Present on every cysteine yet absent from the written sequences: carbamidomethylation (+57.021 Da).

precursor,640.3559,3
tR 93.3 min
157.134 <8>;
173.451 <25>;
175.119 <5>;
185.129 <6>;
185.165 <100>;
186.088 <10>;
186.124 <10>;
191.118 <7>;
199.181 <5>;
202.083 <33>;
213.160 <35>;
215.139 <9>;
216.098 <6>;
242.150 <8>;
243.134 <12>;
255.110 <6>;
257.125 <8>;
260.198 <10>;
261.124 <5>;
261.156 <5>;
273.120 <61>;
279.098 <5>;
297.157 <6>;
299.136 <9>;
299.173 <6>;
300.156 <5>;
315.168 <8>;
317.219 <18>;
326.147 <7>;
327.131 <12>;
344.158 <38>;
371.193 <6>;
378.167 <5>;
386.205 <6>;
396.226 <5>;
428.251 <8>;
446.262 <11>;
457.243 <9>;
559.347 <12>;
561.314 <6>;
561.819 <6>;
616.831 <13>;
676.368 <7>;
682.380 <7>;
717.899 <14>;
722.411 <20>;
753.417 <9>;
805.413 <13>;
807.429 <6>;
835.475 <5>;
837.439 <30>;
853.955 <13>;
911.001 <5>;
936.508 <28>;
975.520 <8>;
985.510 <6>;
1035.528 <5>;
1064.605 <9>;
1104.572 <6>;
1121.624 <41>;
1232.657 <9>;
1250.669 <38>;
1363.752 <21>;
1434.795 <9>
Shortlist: {"VLSNAAIEGKVDYLEGLK": 0.99}
Modifications: none | Chemical formula: C86H143N21O28 | Theoretical neutral mass: 1918.0411 Da | Precursor error: +2.5 ppm | Backbone bonds with an ion: 14 of 17 | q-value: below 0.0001 | Protein: DNA-directed RNA polymerase subunit beta' (rpoC, Q8RHI7) | Species: Fusobacterium nucleatum | Measured neutral mass: 1918.046 Da | Residues the ladder does not order: V1-L2, S3-N4, L17-K18
Peak annotations:
int. AI-CO 157.134
int. AI 185.129
a2 185.165
int. NA 186.088
int. GK 186.124
int. SN 202.083
b2 213.160
int. IE-CO 215.139
int. IE 243.134
int. SNA-H2O 255.110
int. NAA 257.125
y2 260.198
int. SNA 273.120
int. DY 279.098
int. LSN-H2O 297.157
int. IEG 300.156
int. LSN 315.168
y3 317.219
int. SNAA 344.158
int. AIEG 371.193
int. VDY 378.167
int. LSNA 386.205
b4-H2O 396.226
y4-H2O 428.251
y4 446.262
y5 559.347
y10^2 561.314
y10^2 isotope 561.819
y11-H2O^2 616.831
y12^2 682.380
y13^2 717.899
y6 722.411
y14^2 753.417
y7 837.439
y16^2 853.955
y8 936.508
y9 1064.605
y10 1121.624
y11-H2O 1232.657
y11 1250.669
y12 1363.752
y13 1434.795

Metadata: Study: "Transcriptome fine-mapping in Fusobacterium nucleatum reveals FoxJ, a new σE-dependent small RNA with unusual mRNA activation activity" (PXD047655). The sample derives from Fusobacterium nucleatum subsp. nucleatum ATCC 23726. The sample: strain: ATCC 23726; material: cells; genome: NZ_CP028109.1. Protein cleavage by trypsin. Instrument = Orbitrap Fusion; fragmentation = HCD.